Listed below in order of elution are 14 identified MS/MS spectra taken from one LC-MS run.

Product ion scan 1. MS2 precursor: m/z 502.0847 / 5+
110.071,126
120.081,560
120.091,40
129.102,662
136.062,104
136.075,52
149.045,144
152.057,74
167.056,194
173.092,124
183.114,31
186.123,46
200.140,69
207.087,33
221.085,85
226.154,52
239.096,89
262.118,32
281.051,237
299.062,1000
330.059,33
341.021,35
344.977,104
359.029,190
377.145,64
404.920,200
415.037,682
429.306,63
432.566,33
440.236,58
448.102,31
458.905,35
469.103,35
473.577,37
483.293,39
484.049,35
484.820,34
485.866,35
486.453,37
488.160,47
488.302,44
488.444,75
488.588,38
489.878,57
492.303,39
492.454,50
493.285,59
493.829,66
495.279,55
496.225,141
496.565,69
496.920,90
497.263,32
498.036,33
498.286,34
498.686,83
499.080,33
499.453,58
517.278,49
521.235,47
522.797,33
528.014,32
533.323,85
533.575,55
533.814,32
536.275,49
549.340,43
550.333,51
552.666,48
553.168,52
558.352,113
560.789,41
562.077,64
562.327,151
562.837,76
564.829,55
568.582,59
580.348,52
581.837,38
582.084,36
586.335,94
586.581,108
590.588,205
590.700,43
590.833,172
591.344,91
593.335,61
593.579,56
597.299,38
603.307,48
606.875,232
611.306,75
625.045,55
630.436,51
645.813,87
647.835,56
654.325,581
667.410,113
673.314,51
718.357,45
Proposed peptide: FNDMKVRKSSTPEEVKKRKKA
Match confidence: 90%
Also possible: none
Fragment ions: 120.081 (F immonium), 200.140 (y2-H2O), 262.118 (b2), 377.145 (b3), 404.920 (y10 3+), 429.306 (y7 2+), 484.820 (y8-H2O 2+), 493.829 (y8 2+), 498.686 (precursor-NH3 5+), 549.340 (y9-H2O 2+), 558.352 (y9 2+), 591.344 (y15 3+), 597.299 (b10 2+), 606.875 (y10 2+), 630.436 (y5), 647.835 (b11 2+)

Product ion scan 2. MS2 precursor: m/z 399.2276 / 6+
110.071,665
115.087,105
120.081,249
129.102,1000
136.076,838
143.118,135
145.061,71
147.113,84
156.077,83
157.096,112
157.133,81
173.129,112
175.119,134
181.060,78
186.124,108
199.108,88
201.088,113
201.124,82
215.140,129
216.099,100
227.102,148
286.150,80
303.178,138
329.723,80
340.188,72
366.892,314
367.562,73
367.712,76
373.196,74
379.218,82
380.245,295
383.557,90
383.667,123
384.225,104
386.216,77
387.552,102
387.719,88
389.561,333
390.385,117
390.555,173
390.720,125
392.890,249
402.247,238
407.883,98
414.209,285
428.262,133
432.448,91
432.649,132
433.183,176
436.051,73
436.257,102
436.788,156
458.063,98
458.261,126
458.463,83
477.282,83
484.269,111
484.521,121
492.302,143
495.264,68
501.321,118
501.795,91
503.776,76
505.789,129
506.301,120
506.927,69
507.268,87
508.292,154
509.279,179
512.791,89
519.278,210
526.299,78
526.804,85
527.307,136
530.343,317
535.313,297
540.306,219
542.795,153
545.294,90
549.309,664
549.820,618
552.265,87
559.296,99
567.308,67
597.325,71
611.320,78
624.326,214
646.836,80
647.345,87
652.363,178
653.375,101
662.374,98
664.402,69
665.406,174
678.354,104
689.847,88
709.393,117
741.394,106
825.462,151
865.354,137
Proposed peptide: SQKIDRLDGAHAPELTKKVQR
Match confidence: 99%
Also possible: none
Fragment ions: 110.071 (H immonium), 175.119 (y1), 216.099 (b2), 286.150 (y2-NH3), 303.178 (y2), 329.723 (y5 2+), 340.188 (int(PEL)), 366.892 (y9 3+), 380.245 (y6 2+), 402.247 (y3), 407.883 (b11 3+), 436.257 (y11 3+), 436.788 (y7 2+), 492.302 (y8-H2O 2+), 506.927 (b14 3+), 507.268 (b9 2+), 530.343 (y4), 542.795 (b10 2+), 611.320 (b11 2+), 646.836 (b12 2+), 709.393 (y13-NH3 2+)

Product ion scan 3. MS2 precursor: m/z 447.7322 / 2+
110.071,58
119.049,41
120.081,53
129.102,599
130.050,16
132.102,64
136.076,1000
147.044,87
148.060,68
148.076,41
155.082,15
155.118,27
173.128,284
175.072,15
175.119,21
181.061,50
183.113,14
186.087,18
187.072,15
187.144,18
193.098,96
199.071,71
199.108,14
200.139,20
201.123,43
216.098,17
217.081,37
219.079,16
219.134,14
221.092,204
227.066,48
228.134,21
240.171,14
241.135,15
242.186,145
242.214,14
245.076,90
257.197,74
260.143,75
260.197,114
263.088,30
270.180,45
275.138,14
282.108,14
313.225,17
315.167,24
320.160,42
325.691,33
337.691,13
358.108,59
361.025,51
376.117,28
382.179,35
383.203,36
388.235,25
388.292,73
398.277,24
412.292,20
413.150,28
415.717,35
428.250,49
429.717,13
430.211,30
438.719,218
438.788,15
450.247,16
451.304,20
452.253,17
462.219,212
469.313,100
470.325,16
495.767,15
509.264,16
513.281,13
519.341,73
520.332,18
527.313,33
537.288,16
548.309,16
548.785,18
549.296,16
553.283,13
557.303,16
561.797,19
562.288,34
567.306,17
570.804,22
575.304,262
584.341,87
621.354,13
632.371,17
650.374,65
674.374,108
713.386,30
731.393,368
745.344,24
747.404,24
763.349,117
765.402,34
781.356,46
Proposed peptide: YGVLKADE
Match confidence: 99%
Also possible: none
Fragment ions: 130.050 (y1-H2O), 136.076 (Y immonium), 148.060 (y1), 187.072 (int(AD)), 193.098 (a2), 200.139 (int(KA)), 221.092 (b2), 242.186 (int(LK)), 245.076 (y2-H2O), 263.088 (y2), 270.180 (int(GVL)), 313.225 (int(LKA)), 315.167 (int(KAD)), 320.160 (b3), 337.691 (y6 2+), 398.277 (int(GVLK)), 412.292 (int(VLKA)), 428.250 (int(LKAD)), 462.219 (y4), 575.304 (y5), 632.371 (b6), 674.374 (y6), 713.386 (y7-H2O), 731.393 (y7), 747.404 (b7)

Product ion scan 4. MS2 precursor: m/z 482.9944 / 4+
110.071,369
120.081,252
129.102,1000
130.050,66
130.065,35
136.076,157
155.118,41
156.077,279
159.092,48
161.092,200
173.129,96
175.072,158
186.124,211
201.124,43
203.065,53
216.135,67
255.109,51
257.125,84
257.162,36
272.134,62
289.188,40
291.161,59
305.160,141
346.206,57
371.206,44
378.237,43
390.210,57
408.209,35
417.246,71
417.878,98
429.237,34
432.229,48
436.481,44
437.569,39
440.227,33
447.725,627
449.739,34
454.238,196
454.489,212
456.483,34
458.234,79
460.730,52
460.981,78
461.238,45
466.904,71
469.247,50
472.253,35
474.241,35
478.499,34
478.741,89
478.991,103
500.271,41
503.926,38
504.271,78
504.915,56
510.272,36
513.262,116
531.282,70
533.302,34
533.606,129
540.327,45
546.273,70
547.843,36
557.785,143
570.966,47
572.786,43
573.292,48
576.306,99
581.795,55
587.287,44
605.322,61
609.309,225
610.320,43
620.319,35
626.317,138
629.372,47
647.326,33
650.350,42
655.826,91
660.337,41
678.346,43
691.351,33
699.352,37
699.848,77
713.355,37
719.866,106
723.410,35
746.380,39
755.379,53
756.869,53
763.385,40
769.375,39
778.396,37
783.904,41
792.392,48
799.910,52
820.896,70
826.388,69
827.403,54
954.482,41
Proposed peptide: DSKSLFHYRQYSAGKAA
Match confidence: 99%
Also possible: none
Fragment ions: 110.071 (H immonium), 120.081 (F immonium), 136.076 (Y immonium), 161.092 (y2), 175.072 (a2), 203.065 (b2), 257.162 (int(AGK)), 289.188 (y3), 346.206 (y4), 408.209 (b7 2+), 417.246 (y5), 417.878 (y11 3+), 454.238 (y16 4+), 454.489 (y16 4+ M+1), 466.904 (y12 3+), 478.499 (precursor-H2O 4+), 478.741 (precursor-NH3 4+), 478.991 (precursor-NH3 4+ M+1), 504.271 (y6), 504.915 (b12 3+), 513.262 (b5-H2O), 531.282 (b5), 533.606 (y14 3+), 557.785 (y10 2+), 576.306 (y15 3+), 605.322 (y16 3+), 626.317 (y11 2+), 650.350 (a6), 660.337 (b6-H2O), 678.346 (b6), 699.848 (y12 2+), 713.355 (b11 2+), 756.869 (b12 2+), 792.392 (b13 2+), 799.910 (y14 2+), 820.896 (b14 2+)

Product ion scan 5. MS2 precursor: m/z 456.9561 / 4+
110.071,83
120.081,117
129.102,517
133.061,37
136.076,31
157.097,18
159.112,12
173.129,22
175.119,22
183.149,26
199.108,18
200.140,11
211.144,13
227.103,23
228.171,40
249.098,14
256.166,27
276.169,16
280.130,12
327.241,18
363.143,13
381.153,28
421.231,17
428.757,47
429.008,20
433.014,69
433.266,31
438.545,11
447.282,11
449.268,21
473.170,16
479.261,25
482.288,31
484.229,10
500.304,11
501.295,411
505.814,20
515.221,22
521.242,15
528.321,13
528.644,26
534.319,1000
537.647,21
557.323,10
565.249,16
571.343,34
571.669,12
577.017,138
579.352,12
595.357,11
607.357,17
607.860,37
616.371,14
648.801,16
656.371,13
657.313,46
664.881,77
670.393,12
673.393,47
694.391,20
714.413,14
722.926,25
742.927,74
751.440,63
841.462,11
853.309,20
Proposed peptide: MDQHPEMDFSKAKFN
Match confidence: 90%
Also possible: none
Fragment ions: 110.071 (H immonium), 120.081 (F immonium), 133.061 (y1), 280.130 (y2), 421.231 (y7 2+), 438.545 (y11 3+), 479.261 (y4), 484.229 (y12 3+), 607.357 (y5), 648.801 (y11-NH3 2+), 657.313 (y11 2+), 694.391 (y6), 841.462 (y7)

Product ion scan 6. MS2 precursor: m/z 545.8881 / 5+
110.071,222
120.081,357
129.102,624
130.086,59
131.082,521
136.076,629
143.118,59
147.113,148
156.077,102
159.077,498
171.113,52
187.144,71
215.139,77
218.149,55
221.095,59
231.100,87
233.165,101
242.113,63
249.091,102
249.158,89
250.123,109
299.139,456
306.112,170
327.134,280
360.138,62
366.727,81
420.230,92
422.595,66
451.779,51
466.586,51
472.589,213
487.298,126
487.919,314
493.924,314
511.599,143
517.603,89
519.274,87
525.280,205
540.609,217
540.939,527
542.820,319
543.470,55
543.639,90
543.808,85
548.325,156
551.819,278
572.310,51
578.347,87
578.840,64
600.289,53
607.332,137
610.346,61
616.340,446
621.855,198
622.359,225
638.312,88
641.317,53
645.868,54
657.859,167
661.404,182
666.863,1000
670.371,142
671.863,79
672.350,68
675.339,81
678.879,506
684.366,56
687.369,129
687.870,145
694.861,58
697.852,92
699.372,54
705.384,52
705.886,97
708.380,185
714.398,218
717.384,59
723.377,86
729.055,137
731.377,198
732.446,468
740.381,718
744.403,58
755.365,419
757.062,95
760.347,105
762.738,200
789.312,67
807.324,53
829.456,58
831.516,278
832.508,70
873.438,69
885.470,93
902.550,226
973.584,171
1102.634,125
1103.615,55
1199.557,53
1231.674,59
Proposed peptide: YYITGETKDQVANSAFVERLRKH
Match confidence: 99%
Also possible: none
Fragment ions: 110.071 (H immonium), 120.081 (F immonium), 136.076 (Y immonium), 156.077 (y1), 299.139 (a2), 327.134 (b2), 542.820 (y8 2+), 578.347 (y9 2+), 600.289 (b10 2+), 621.855 (y10 2+), 622.359 (y10 2+ M+1), 670.371 (y11-NH3 2+), 678.879 (y11 2+), 705.886 (y12-NH3 2+), 714.398 (y12 2+), 729.055 (y19 3+), 762.738 (y20 3+), 885.470 (y15 2+), 1199.557 (b10)

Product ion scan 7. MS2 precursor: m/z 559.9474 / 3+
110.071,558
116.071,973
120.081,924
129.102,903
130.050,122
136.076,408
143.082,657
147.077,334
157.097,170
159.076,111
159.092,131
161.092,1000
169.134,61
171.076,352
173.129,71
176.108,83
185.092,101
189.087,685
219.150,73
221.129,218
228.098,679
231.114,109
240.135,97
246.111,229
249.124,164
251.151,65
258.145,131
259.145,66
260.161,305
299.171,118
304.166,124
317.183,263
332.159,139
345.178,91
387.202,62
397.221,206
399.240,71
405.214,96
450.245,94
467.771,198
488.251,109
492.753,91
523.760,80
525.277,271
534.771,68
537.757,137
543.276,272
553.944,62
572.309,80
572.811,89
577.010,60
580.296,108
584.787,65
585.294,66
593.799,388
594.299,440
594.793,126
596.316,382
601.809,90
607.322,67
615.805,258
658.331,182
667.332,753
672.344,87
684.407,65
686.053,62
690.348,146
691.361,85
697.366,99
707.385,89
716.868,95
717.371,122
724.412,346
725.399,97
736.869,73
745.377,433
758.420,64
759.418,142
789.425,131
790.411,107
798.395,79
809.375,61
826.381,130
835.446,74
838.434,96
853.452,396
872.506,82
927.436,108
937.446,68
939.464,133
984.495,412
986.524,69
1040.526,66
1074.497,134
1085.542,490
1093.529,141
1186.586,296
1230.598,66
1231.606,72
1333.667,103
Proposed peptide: STGVFTTMEKAGAHLQ
Match confidence: 99%
Also possible: none
Fragment ions: 110.071 (H immonium), 120.081 (F immonium), 129.102 (int(GV-CO)), 130.050 (y1-NH3), 147.077 (y1), 157.097 (int(GV)), 159.076 (int(TG)), 161.092 (a2), 171.076 (b2-H2O), 189.087 (b2), 221.129 (int(FT-CO)), 228.098 (b3-H2O), 231.114 (int(FT-H2O)), 240.135 (int(EK-H2O)), 246.111 (b3), 249.124 (int(FT)), 251.151 (int(HL)), 258.145 (int(EK)), 260.161 (y2), 304.166 (int(GVF)), 317.183 (a4), 345.178 (b4), 397.221 (y3), 405.214 (int(TGVF)), 450.245 (y4-H2O), 492.753 (y9 2+), 525.277 (y5), 543.276 (y10 2+), 553.944 (precursor-H2O 3+), 584.787 (y11-H2O 2+), 585.294 (y11-H2O 2+ M+1), 593.799 (y11 2+), 594.299 (y11 2+ M+1), 596.316 (y6), 658.331 (y12-H2O 2+), 667.332 (y12 2+), 707.385 (y7-NH3), 716.868 (y13 2+), 717.371 (y13 2+ M+1), 724.412 (y7), 736.869 (y14-NH3 2+), 745.377 (y14 2+), 835.446 (y8-H2O), 853.452 (y8), 984.495 (y9), 1085.542 (y10), 1186.586 (y11), 1333.667 (y12)

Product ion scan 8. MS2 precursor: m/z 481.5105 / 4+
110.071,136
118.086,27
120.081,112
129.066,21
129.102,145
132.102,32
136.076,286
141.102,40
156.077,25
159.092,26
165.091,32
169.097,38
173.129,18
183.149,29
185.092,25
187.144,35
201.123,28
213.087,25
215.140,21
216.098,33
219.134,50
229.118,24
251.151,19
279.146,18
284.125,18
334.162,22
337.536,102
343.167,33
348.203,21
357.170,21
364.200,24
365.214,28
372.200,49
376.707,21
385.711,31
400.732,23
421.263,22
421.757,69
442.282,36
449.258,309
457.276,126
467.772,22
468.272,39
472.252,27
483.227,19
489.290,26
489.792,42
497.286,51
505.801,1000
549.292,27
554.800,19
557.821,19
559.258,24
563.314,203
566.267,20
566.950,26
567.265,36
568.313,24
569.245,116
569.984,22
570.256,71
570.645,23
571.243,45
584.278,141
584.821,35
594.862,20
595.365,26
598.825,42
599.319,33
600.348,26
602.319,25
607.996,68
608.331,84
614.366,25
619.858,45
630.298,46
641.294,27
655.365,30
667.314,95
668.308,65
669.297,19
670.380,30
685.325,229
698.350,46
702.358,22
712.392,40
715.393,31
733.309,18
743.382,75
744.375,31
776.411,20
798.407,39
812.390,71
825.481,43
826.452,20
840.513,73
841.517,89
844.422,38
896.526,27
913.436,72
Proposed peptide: TNRPDTLDPALMRPGRL
Match confidence: 99%
Also possible: none
Fragment ions: 132.102 (y1), 141.102 (int(PA-CO)), 169.097 (int(PA)), 185.092 (int(PD-CO)), 187.144 (int(TL-CO)), 201.123 (int(LD-CO)), 213.087 (int(PD)), 215.140 (int(TL)), 216.098 (b2), 229.118 (int(LD)), 284.125 (int(DPA)), 334.162 (b6-H2O 2+), 337.536 (y9 3+), 343.167 (b6 2+), 365.214 (y6 2+), 372.200 (b3), 421.757 (y7 2+), 442.282 (y4), 457.276 (y8 2+), 497.286 (y9-NH3 2+), 505.801 (y9 2+), 554.800 (y10-NH3 2+), 563.314 (y10 2+), 566.267 (b5-H2O), 569.984 (y15 3+), 584.278 (b5), 607.996 (y16 3+), 608.331 (y16 3+ M+1), 619.858 (y11 2+), 667.314 (b6-H2O), 668.308 (b6-NH3), 670.380 (y12 2+), 685.325 (b6), 712.392 (y6-NH3), 776.411 (y14 2+), 798.407 (b7), 825.481 (y7-NH3), 913.436 (b8)

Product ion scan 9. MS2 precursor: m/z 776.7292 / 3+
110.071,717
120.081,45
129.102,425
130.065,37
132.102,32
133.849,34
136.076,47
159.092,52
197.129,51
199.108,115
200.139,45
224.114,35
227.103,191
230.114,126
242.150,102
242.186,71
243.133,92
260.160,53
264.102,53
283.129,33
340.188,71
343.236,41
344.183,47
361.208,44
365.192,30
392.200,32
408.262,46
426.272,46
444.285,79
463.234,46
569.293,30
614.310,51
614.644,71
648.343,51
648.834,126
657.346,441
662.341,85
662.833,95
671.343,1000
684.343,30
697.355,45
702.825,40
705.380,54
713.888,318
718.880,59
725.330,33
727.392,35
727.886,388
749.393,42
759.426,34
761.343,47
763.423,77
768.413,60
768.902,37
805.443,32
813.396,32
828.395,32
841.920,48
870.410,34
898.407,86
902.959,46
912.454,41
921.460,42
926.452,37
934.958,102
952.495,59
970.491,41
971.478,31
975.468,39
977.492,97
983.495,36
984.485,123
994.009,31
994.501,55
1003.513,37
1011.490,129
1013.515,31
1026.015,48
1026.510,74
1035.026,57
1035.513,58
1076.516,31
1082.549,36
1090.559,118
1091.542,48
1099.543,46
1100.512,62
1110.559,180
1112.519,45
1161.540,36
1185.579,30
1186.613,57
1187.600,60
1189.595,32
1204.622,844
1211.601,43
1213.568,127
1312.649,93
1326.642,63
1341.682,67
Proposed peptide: (ac)-TEQM(ox)TLRGTLKGHNGWVTQI
Match confidence: 99%
Also possible: none
Fragment ions: 110.071 (H immonium), 132.102 (y1), 159.092 (W immonium), 242.150 (y2-H2O), 243.133 (y2-NH3), 260.160 (y2), 344.183 (y3-NH3), 361.208 (y3), 697.355 (y13-NH3 2+), 813.396 (b14 2+), 841.920 (b15 2+), 926.452 (b16-NH3 2+), 934.958 (b16 2+), 975.468 (b8), 984.485 (b17 2+), 1011.490 (y9), 1026.015 (b18-H2O 2+), 1026.510 (b18-NH3 2+), 1035.026 (b18 2+), 1076.516 (b9), 1189.595 (b10)
Further peaks fit a co-eluting peptide: PELTQQMFDAKNM, 2+, precursor 776.86. Ions: 227.103 (b2), 264.102 (y2), 340.188 (b3), 392.200 (y3), 463.234 (y4), 569.293 (b5), 725.330 (y6), 828.395 (b7)

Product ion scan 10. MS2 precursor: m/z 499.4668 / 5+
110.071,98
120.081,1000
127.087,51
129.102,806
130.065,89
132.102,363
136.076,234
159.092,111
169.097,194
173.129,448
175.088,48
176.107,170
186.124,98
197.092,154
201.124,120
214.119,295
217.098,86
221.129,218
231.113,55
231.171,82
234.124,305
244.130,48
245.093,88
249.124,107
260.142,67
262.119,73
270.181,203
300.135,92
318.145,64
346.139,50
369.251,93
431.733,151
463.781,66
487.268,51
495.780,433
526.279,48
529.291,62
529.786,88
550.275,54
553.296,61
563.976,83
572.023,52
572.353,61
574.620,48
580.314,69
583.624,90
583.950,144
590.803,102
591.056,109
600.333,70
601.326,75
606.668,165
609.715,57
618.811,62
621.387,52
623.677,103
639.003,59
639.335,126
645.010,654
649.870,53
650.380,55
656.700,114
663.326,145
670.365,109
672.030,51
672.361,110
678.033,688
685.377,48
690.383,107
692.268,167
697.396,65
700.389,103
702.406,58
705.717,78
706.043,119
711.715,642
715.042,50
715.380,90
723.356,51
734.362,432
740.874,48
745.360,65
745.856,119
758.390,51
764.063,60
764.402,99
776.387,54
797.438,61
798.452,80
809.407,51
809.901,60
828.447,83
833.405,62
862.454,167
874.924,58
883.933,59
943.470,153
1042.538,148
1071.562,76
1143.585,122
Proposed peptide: VNFTVDQIRAIMDKKANIRNM(ox)
Match confidence: 99%
Also possible: none
Fragment ions: 120.081 (F immonium), 186.124 (a2), 197.092 (b2-NH3), 214.119 (b2), 431.733 (y7 2+), 463.781 (y8-CH4SO 2+), 487.268 (y8-NH3 2+), 495.780 (y8 2+), 553.296 (y9 2+), 563.976 (y14 3+), 606.668 (y15 3+), 618.811 (y10 2+), 645.010 (y16 3+), 663.326 (y5), 670.365 (y6-CH4SO), 678.033 (y17 3+), 711.715 (y18 3+), 734.362 (y6), 862.454 (y7)

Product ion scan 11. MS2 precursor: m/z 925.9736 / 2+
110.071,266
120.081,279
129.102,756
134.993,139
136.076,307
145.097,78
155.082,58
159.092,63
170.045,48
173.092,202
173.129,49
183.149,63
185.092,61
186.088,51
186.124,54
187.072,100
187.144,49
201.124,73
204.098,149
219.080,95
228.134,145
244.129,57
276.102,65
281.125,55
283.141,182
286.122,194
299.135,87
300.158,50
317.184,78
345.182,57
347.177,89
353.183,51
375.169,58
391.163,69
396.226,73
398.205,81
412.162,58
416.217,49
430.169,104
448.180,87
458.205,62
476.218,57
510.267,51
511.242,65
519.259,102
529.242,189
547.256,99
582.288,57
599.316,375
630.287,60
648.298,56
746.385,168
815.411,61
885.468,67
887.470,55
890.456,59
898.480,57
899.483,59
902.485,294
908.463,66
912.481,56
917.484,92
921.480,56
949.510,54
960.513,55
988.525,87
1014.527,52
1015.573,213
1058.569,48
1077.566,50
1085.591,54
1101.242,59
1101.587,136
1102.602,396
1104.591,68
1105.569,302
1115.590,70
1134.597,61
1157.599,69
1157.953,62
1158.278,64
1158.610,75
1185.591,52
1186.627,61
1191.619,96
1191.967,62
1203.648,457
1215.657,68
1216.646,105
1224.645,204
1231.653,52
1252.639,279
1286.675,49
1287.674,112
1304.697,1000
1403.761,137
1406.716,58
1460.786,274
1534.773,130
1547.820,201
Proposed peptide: ATMSGVTTSLRFPGQLNA
Match confidence: 99%
Also possible: none
Fragment ions: 120.081 (F immonium), 145.097 (a2), 155.082 (b2-H2O), 173.092 (b2), 173.129 (int(VT-CO)), 186.088 (y2-H2O), 187.072 (y2-NH3), 201.124 (int(VT)), 204.098 (y2), 219.080 (int(MS)), 228.134 (int(LN)), 244.129 (int(SGV)), 276.102 (int(MSG)), 283.141 (int(PGQ)), 286.122 (b3-H2O), 300.158 (y3-NH3), 317.184 (y3), 375.169 (int(MSGV)), 391.163 (b4), 396.226 (int(PGQL)), 510.267 (int(PGQLN)), 519.259 (a6), 529.242 (b6-H2O), 547.256 (b6), 582.288 (y6-NH3), 599.316 (y6), 630.287 (b7-H2O), 648.298 (b7), 746.385 (y7), 885.468 (y8-NH3), 890.456 (y17 2+), 902.485 (y8), 1015.573 (y9), 1077.566 (a11), 1102.602 (y10), 1105.569 (b11), 1186.627 (y11-NH3), 1203.648 (y11), 1224.645 (a12), 1252.639 (b12), 1286.675 (y12-H2O), 1287.674 (y12-NH3), 1304.697 (y12), 1403.761 (y13), 1406.716 (b14), 1460.786 (y14), 1534.773 (b15), 1547.820 (y15)

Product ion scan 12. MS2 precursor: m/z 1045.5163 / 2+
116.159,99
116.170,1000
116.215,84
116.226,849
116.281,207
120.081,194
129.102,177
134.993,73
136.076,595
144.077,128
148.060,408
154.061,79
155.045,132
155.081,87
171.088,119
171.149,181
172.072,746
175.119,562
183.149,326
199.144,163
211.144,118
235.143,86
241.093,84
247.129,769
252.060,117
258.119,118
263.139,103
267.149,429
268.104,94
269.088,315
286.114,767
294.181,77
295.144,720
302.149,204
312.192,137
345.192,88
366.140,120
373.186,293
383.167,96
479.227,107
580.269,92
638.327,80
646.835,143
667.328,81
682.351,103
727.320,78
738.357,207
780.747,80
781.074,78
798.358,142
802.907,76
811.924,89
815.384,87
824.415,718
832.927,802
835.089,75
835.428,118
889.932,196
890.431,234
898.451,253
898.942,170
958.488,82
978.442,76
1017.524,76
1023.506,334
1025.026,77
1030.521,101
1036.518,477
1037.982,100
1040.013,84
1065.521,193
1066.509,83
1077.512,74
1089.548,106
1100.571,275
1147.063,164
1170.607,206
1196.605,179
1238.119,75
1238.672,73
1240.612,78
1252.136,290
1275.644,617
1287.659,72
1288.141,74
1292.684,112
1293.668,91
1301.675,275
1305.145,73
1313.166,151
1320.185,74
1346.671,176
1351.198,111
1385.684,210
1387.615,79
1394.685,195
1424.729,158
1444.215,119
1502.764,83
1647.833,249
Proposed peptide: FFMPGFAPLTSRGSQQYR
Match confidence: 90%
Also possible: none
Fragment ions: 120.081 (F immonium), 136.076 (Y immonium), 175.119 (y1), 267.149 (a2), 294.181 (int(PLT-H2O)), 295.144 (b2), 302.149 (int(PGF)), 312.192 (int(PLT)), 373.186 (int(PGFA)), 580.269 (b5), 638.327 (y11-NH3 2+), 646.835 (y11 2+), 682.351 (y12 2+), 727.320 (b6), 738.357 (y6), 798.358 (b7), 824.415 (y15-NH3 2+), 832.927 (y15 2+), 889.932 (y16-NH3 2+), 890.431 (y16-NH3 2+ M+1), 898.451 (y16 2+), 1036.518 (precursor-H2O 2+), 1065.521 (y9-NH3), 1275.644 (y11-NH3), 1292.684 (y11), 1346.671 (y12-NH3), 1647.833 (y15-NH3)

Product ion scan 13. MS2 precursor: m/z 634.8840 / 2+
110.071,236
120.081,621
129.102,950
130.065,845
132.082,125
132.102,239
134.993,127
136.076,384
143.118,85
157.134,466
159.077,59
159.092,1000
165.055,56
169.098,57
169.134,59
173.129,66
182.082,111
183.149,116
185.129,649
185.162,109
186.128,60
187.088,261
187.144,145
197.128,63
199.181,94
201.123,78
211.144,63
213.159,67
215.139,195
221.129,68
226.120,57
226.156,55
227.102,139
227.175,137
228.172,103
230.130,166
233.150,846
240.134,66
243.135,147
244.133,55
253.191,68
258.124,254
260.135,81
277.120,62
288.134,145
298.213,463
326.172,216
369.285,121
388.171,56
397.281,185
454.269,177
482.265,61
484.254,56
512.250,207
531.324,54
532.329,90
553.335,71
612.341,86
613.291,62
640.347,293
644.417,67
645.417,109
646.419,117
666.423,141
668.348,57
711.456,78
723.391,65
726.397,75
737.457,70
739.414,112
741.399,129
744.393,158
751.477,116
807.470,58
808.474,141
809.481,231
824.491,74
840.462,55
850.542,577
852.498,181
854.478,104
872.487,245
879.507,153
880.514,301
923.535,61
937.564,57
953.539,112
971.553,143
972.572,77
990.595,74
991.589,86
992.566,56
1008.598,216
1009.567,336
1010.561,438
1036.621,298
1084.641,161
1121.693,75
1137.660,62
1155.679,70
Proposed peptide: LALVKPEVWTL
Match confidence: 99%
Also possible: none
Fragment ions: 132.102 (y1), 157.134 (a2), 159.092 (W immonium), 185.129 (b2), 215.139 (y2-H2O), 233.150 (y2), 298.213 (b3), 326.172 (int(PEV)), 369.285 (a4), 397.281 (b4), 454.269 (int(VKPE)), 512.250 (int(PEVW)), 744.393 (y6), 751.477 (b7), 850.542 (b8), 854.478 (y7-H2O), 872.487 (y7), 953.539 (y8-H2O), 971.553 (y8), 1036.621 (b9), 1084.641 (y9), 1137.660 (b10), 1155.679 (y10)

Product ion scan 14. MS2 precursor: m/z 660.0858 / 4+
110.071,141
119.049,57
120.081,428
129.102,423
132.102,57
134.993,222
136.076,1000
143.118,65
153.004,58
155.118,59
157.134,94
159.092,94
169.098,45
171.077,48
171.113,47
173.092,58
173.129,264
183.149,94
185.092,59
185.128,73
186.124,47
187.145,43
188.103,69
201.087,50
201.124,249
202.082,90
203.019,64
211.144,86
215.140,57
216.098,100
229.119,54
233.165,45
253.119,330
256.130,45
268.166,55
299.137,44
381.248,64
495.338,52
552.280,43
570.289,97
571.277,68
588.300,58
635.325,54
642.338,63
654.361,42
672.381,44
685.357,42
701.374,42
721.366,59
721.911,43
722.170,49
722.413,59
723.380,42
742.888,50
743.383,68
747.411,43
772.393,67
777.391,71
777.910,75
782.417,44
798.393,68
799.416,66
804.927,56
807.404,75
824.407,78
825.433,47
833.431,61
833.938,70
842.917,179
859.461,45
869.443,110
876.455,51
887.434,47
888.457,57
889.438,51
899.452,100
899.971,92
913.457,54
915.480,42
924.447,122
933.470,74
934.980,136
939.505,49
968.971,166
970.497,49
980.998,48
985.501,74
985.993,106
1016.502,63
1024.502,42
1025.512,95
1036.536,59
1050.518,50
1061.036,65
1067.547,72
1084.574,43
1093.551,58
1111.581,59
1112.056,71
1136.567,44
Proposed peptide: LSNTTAIAEAWARLDHKFDLMYA
Match confidence: 90%
Also possible: none
Fragment ions: 110.071 (H immonium), 120.081 (F immonium), 136.076 (Y immonium), 159.092 (W immonium), 173.129 (a2), 201.124 (b2), 253.119 (y2), 570.289 (b6-H2O), 571.277 (b6-NH3), 588.300 (b6), 701.374 (b7), 824.407 (y13-H2O 2+), 887.434 (y7), 924.447 (y15-H2O 2+), 968.971 (y16 2+), 1016.502 (y17-H2O 2+), 1024.502 (y8), 1025.512 (y17 2+), 1061.036 (y18 2+)

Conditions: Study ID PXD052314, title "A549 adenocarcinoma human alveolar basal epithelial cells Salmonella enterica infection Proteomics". The study's record names Escherichia coli and Homo sapiens. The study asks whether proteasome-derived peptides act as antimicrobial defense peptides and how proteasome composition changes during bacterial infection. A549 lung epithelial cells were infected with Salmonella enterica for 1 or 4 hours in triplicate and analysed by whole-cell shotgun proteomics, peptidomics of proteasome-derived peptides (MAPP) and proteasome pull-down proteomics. The peptides were measured without protease digestion. Instrument used: Orbitrap Exploris 480. Fragmentation used: HCD.